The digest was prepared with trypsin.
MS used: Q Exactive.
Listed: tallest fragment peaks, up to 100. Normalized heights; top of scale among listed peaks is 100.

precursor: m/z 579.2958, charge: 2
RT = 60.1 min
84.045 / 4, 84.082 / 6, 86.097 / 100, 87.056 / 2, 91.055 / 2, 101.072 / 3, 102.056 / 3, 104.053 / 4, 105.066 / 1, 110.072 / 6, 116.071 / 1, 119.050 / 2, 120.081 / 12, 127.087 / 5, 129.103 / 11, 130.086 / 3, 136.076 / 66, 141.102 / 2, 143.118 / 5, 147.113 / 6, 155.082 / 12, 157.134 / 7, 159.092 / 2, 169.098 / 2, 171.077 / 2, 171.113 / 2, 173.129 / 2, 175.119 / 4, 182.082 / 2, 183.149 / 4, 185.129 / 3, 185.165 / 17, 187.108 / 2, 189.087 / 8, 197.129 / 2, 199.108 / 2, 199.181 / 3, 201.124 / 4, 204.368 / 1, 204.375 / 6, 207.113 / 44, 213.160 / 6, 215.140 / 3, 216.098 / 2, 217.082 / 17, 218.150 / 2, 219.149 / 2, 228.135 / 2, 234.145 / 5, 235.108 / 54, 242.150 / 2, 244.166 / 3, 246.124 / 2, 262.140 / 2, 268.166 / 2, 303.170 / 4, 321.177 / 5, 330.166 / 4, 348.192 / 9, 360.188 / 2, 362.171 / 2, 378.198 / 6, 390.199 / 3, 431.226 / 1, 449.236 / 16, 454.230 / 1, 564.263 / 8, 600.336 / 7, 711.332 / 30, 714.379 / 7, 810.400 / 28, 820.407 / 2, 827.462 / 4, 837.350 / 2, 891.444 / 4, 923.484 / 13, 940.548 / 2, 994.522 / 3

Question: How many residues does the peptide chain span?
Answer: Residue count: 11.

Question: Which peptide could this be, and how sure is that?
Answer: YAIVFDAGSSK (high)

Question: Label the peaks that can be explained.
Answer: 147.113 [y1+], 234.145 [y2+], 321.177 [y3+], 378.198 [y4+], 449.236 [y5+], 564.263 [y6+], 711.332 [y7+], 810.400 [y8+], 923.484 [y9+], 994.522 [y10+], 235.108 [b2+], 348.192 [b3+], 129.103 [y1-H2O+], 130.086 [y1-NH3+], 360.188 [y4-H2O+], 431.226 [y5-H2O+], 207.113 [a2+], 157.134 [int(AI-CO)], 185.129 [int(AI)], 185.165 [int(IV-CO)], 213.160 [int(IV)], 216.098 [int(AGS)], 362.171 [int(VFD)], 84.082 [imm. K-NH3], 86.097 [imm. L/I], 120.081 [imm. F], 136.076 [imm. Y]

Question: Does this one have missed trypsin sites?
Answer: No site was missed.

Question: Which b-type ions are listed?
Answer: b2 and b3.

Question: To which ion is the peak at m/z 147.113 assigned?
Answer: m/z 147.113, ion y1+, the last residue (K), charge 1+.

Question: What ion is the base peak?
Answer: m/z 86.097 = imm. L/I; the immonium ion of leucine or isoleucine.